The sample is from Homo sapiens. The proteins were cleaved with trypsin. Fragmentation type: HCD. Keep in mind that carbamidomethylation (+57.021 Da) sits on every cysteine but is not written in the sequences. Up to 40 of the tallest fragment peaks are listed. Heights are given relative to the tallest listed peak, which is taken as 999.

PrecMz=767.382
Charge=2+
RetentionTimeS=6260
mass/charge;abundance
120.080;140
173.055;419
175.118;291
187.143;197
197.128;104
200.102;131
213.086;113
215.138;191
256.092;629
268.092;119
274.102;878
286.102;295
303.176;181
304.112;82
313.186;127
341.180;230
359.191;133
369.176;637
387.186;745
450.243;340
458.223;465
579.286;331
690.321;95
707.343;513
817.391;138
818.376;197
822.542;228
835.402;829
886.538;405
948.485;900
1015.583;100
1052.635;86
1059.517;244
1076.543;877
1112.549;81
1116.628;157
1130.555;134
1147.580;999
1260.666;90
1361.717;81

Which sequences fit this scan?
[Carbamyl]-ETLAQLQQEFQR (almost certain)

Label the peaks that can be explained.
m/z 120.08: F immonium
m/z 173.06: b(1)
m/z 175.12: y(1)
m/z 187.14: int. TL-CO
m/z 197.13: int. TL-H2O
m/z 200.10: int. AQ
m/z 215.14: int. TL
m/z 256.09: b(2)-H2O
m/z 274.10: b(2)
m/z 303.18: y(2)
m/z 313.19: int. LAQ
m/z 359.19: a(3)
m/z 369.18: b(3)-H2O
m/z 387.19: b(3)
m/z 450.24: y(3)
m/z 458.22: b(4)
m/z 579.29: y(4)
m/z 690.32: y(5)-NH3
m/z 707.34: y(5)
m/z 817.39: y(6)-H2O
m/z 818.38: y(6)-NH3
m/z 835.40: y(6)
m/z 948.49: y(7)
m/z 1059.52: y(8)-NH3
m/z 1076.54: y(8)
m/z 1130.56: y(9)-NH3
m/z 1147.58: y(9)
m/z 1260.67: y(10)
m/z 1361.72: y(11)

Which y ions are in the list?
y1, y2, y3, y4, y5, y6, y7, y8, y9, y10 and y11.